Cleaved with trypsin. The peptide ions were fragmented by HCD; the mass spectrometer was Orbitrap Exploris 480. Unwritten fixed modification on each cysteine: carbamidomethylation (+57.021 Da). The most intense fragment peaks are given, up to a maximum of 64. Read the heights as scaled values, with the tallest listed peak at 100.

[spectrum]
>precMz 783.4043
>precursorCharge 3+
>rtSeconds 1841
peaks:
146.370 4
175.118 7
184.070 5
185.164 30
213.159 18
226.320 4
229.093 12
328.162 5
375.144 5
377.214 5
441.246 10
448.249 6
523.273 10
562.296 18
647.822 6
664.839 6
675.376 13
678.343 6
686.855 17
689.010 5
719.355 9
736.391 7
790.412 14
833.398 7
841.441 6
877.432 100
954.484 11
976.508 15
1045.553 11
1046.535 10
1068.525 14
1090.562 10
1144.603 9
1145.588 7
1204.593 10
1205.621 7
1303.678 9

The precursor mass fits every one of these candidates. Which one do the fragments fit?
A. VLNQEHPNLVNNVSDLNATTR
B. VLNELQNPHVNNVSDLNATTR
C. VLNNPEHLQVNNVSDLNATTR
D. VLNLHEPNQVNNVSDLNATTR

C, that is, VLNNPEHLQVNNVSDLNATTR. The matched b and y ions number 18 for A, 18 for B, 21 for C and 18 for D.

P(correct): 99%
Annotation: 175.118 y(1), 185.164 a(2), 213.159 b(2), 229.093 internal NN, 328.162 internal VNN, 377.214 y(3), 441.246 b(4), 448.249 y(4), 523.273 b(9)++, 562.296 y(5), 675.376 y(6), 678.343 b(12)-NH3++, 686.855 b(12)++, 736.391 b(13)++, 790.412 y(7), 841.441 y(15)++, 877.432 y(8), 954.484 y(17)++, 976.508 y(9), 1045.553 b(9), 1068.525 y(19)++, 1090.562 y(10), 1144.603 b(10), 1204.593 y(11), 1303.678 y(12)